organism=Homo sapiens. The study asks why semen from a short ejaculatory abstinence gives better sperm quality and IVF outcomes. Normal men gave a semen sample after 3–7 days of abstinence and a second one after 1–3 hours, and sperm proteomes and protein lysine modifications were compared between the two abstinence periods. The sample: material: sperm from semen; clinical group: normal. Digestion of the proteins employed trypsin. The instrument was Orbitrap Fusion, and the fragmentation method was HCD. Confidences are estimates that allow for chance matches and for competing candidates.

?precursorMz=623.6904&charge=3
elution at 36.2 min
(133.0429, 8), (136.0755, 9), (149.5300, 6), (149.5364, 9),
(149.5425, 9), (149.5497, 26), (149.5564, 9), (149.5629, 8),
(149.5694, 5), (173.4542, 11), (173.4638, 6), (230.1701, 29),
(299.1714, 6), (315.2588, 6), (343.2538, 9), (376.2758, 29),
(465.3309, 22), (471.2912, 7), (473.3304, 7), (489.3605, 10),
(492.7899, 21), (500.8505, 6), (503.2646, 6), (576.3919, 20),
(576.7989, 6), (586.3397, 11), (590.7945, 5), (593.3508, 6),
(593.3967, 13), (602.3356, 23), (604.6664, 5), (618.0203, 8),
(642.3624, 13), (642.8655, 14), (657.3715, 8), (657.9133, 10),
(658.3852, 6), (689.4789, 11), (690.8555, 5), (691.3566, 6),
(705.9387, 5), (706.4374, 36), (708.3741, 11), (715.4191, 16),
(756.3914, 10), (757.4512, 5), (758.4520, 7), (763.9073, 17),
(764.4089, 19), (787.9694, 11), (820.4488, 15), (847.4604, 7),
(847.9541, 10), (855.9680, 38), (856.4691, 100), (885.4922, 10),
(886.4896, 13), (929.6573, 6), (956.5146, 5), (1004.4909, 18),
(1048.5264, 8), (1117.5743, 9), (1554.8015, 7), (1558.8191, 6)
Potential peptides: not identified